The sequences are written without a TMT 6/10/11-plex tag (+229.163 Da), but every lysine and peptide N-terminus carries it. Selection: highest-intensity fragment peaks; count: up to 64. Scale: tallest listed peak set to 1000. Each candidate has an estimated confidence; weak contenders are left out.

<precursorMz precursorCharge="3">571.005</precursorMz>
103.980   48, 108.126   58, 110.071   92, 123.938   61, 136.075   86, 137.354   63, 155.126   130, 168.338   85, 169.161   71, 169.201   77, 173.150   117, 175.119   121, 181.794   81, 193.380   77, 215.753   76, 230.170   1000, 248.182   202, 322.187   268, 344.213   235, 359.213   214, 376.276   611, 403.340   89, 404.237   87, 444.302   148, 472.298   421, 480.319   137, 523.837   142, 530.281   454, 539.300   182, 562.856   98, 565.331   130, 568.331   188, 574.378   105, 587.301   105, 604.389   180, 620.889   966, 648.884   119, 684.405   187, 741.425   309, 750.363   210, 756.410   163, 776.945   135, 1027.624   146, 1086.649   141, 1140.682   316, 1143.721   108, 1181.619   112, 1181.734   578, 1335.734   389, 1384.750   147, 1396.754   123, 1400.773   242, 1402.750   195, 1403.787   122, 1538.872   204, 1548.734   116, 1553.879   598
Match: NADGYKLDK, 99%
Modifications: only the fixed ones; Backbone bonds with an ion: 7 of 8; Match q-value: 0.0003; From protein: Eukaryotic translation initiation factor 3 subunit B (EIF3B, A0A8C0TBZ9); Protein positions: 248-256; Organism: Canis lupus
Ions assigned:
103.980   48 none, 108.126   58 none, 110.071   92 none, 123.938   61 none, 136.075   86 Y immonium, 137.354   63 none, 155.126   130 none, 168.338   85 none, 169.161   71 none, 169.201   77 none, 173.150   117 none, 175.119   121 none, 181.794   81 none, 193.380   77 none, 215.753   76 none, 230.170   1000 whole tag, 248.182   202 none, 322.187   268 none, 344.213   235 b1, 359.213   214 none, 376.276   611 y1, 403.340   89 none, 404.237   87 none, 444.302   148 none, 472.298   421 none, 480.319   137 none, 523.837   142 none, 530.281   454 b3, 539.300   182 none, 562.856   98 y5(2+), 565.331   130 parent-NH3(3+), 568.331   188 none, 574.378   105 none, 587.301   105 b4, 604.389   180 y3, 620.889   966 none, 648.884   119 y7(2+), 684.405   187 y8(2+), 741.425   309 none, 750.363   210 b5, 756.410   163 none, 776.945   135 none, 1027.624   146 none, 1086.649   141 none, 1140.682   316 none, 1143.721   108 none, 1181.619   112 none, 1181.734   578 y6, 1335.734   389 b8, 1384.750   147 none, 1396.754   123 none, 1400.773   242 none, 1402.750   195 none, 1403.787   122 none, 1538.872   204 none, 1548.734   116 none, 1553.879   598 none

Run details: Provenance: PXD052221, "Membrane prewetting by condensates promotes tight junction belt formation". The sample is from Canis lupus familiaris. Sample details: strain: MDCK-II. Digestion: trypsin. The mass spectrometer used for acquisition was Orbitrap Fusion Lumos.